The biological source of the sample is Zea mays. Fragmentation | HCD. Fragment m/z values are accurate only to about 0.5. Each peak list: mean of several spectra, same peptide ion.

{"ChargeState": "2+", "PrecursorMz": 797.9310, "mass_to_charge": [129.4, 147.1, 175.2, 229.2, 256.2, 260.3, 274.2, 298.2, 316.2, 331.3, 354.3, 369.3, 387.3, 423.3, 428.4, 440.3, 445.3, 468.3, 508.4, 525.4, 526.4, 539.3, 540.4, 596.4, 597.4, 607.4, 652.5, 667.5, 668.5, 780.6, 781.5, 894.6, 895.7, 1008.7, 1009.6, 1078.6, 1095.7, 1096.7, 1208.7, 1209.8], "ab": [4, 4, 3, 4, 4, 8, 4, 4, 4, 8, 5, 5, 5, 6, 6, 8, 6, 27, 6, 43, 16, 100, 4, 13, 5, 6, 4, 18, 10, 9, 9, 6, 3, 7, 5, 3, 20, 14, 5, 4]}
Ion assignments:
- y1, 175.2
- y2, 274.2
- y3, 331.3
- y4, 428.4
- y5, 525.4
- y6, 596.4
- y7, 667.5
- y8, 780.6
- y9, 894.6
- y10, 1008.7
- y11, 1095.7
- y12, 1208.7
- b2, 229.2
- b3, 316.2
- b4, 387.3
- y2-H2O, 256.2
- y5-NH3, 508.4
- y11-NH3, 1078.6
- y11-H2O++, 539.3
- b3-H2O, 298.2
- b4-H2O, 369.3
- y5 isotope, 526.4
- y6 isotope, 597.4
- y7 isotope, 668.5
- y9 isotope, 895.7
- y10 isotope, 1009.6
- y11 isotope, 1096.7
- y12 isotope, 1209.8
Peptide: LDSALSNNLAAPPGVR (99%)
Mods: none | Share of listed intensity explained: 79% | Backbone bonds with an ion: 14 of 15